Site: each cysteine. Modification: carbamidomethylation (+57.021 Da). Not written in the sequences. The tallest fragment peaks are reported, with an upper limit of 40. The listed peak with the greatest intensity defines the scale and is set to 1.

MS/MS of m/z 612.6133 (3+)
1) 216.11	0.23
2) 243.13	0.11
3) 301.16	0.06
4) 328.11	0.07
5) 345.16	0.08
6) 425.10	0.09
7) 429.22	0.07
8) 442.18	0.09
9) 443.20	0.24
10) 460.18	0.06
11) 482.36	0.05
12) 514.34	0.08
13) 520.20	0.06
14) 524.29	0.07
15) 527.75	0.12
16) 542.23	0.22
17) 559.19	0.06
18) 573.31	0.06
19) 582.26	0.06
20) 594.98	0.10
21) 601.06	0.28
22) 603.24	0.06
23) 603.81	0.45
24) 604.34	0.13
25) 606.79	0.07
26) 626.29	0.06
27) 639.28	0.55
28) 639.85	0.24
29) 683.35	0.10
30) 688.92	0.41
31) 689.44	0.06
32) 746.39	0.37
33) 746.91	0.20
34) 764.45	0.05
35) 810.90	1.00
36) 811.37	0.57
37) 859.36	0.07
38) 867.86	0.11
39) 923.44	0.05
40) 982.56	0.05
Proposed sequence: TNEDVNEEWISDKTR 99%
Modified residues: none
Elemental formula: C76H118N22O31
Monoisotopic mass: 1834.8333 Da
Precursor mass error: -8.3 ppm
Backbone bonds with an ion: 6 of 14
Protein match: NADH dehydrogenase subunit 11 (AB1Y20_017134, A0AB34ICG3)
Location: 305-319
Species: Prymnesium parvum
Order taken from the database: E7-R15
Ion assignments: b2 = 216.11; b3-NH3 = 328.11; b3 = 345.16; b4-H2O = 442.18; b4-NH3 = 443.20; b4 = 460.18; b5-NH3 = 542.23; y9 2+ = 582.26; y10 2+ = 639.28; y11 2+ = 688.92; y12 2+ = 746.39; y13 2+ = 810.90; y14 2+ = 867.86

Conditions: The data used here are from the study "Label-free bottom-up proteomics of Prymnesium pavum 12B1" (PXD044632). The sample derives from Prymnesium parvum. Experimental condition: strain: 12B1; material: lyophilized cell pellet; extract: tryptic peptides (urea/SDS lysate). Proteins were cut into peptides with trypsin. Fragmentation by CID; spectra measured on Orbitrap Fusion. Fragment masses are of low resolution, good to about 0.5 m/z.